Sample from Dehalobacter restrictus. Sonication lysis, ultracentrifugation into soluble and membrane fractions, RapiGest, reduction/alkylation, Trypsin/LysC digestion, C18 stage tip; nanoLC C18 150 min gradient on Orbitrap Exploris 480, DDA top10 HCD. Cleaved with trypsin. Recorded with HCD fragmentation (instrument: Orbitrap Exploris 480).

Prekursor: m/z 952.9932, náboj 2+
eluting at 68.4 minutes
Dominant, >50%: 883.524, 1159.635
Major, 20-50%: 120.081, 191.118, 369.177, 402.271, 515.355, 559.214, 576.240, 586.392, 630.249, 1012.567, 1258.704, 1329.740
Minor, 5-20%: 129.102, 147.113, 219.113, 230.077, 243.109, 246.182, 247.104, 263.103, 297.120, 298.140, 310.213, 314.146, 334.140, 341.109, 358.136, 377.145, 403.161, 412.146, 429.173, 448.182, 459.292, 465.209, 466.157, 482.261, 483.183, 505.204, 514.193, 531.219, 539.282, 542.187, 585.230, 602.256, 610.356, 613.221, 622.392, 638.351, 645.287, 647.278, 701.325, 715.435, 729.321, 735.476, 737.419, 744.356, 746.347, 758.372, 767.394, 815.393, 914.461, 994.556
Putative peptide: AFDNQAVFEPAEAIGVVK - 99%
Molecular formula: C87H133N21O27 | Cleavages seen: 14 of 17 | Protein: Large ribosomal subunit protein uL1 (rplA, A0A857DFP6) | Residues: 14-31 | Protein's organism: Dehalobacter restrictus | Measured neutral mass: 1903.972 Da | Order taken from the database: A1-F2, P10-A11, G15-V16
Peak labels:
* 147.11 = y1+ +K
* 246.18 = y2+ +V
* 402.27 = y4+ +GV
* 515.36 = y5+ +I
* 586.39 = y6+ +A
* 715.44 = y7+ +E
* 883.52 = y9+ +PA
* 1012.57 = y10+ +E
* 1159.64 = y11+ +F
* 1258.70 = y12+ +V
* 1329.74 = y13+ +A
* 219.11 = b2+ +AF
* 334.14 = b3+ +D
* 448.18 = b4+ +N
* 576.24 = b5+ +Q
* 647.28 = b6+ +A
* 746.35 = b7+ +V
* 129.10 = y1-H2O+
* 994.56 = y10-H2O+
* 559.21 = b5-NH3+
* 630.25 = b6-NH3+
* 729.32 = b7-NH3+
* 191.12 = a2+
* 230.08 = int DN
* 243.11 = int NQ
* 263.10 = int FD
* 298.14 = int EPA
* 314.15 = int NQA
* 358.14 = int DNQ
* 369.18 = int PAEA
* 377.15 = int FDN
* 429.17 = int DNQA
* 482.26 = int PAEAI
* 505.20 = int FDNQ
* 539.28 = int PAEAIG
* 120.08 = Imm-F